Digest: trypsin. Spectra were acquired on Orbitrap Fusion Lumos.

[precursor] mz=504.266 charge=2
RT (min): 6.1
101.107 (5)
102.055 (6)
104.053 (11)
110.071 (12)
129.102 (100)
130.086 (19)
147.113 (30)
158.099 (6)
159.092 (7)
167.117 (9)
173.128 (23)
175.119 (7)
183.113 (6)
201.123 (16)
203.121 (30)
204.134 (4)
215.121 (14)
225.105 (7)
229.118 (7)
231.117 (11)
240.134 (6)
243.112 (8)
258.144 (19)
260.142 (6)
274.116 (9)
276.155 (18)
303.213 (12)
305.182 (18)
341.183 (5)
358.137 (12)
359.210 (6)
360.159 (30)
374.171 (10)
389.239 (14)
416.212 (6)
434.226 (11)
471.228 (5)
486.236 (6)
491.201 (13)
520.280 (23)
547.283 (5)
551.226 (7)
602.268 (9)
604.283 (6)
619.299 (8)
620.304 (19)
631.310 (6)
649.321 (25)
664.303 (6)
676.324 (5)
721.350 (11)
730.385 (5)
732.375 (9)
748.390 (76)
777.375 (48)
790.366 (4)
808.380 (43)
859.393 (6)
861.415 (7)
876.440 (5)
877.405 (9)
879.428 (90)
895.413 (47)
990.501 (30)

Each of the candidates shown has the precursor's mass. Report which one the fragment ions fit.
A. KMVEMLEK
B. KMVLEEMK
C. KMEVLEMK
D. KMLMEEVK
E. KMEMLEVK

The answer is A, KMVEMLEK. Matched b and y ions: 12 for A, 8 for B, 7 for C, 5 for D and 5 for E.

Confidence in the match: 99%
Marked peaks: y(1)+ +K at 147.11, y(2)+ +E at 276.16, y(3)+ +L at 389.24, y(4)+ +M at 520.28, y(5)+ +E at 649.32, y(6)+ +V at 748.39, y(7)+ +M at 879.43, b(2)+ +KM at 260.14, b(3)+ +V at 359.21, b(5)+ +EM at 619.30, b(6)+ +L at 732.38, b(7)+ +E at 861.42, y(1)-H2O+ at 129.10, y(1)-NH3+ at 130.09, y(2)-H2O+ at 258.14, y(5)-H2O+ at 631.31, y(6)-H2O+ at 730.39, b(4)-NH3+ at 471.23, b(5)-NH3+ at 602.27, a(1)+ at 101.11, internal MVE at 360.16, internal EML at 374.17, internal MVEM at 491.20, immonium E at 102.06, immonium M at 104.05